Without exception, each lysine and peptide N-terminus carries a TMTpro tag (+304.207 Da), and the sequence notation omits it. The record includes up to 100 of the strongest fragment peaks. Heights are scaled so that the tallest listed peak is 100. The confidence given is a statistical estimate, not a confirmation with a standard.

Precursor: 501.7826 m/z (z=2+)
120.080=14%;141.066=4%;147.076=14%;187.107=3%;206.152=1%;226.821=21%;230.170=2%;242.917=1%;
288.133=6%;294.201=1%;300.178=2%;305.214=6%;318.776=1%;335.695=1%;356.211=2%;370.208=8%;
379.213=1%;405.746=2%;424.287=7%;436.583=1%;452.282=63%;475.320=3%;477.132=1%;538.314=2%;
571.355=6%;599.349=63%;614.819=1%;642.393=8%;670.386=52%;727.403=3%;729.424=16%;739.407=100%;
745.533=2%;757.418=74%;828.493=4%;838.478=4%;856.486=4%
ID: FFASVAG
Reliability: 0.95
Theoretical neutral mass: 1001.5507 Da
Precursor error: -0.0 ppm
Share of listed intensity explained: 87%
Bond coverage: 5 of 6
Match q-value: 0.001
Residues the ladder does not order: A6-G7
Annotated peaks:
120.080  immonium F
147.076  y2
187.107  int. SV
305.214  tag ion
424.287  a1
452.282  b1
571.355  a2
599.349  b2
642.393  a3
670.386  b3
729.424  a4
739.407  b4-H2O
757.418  b4
828.493  a5
838.478  b5-H2O
856.486  b5

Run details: Enzyme: trypsin. MS/MS acquired on Orbitrap Fusion Lumos.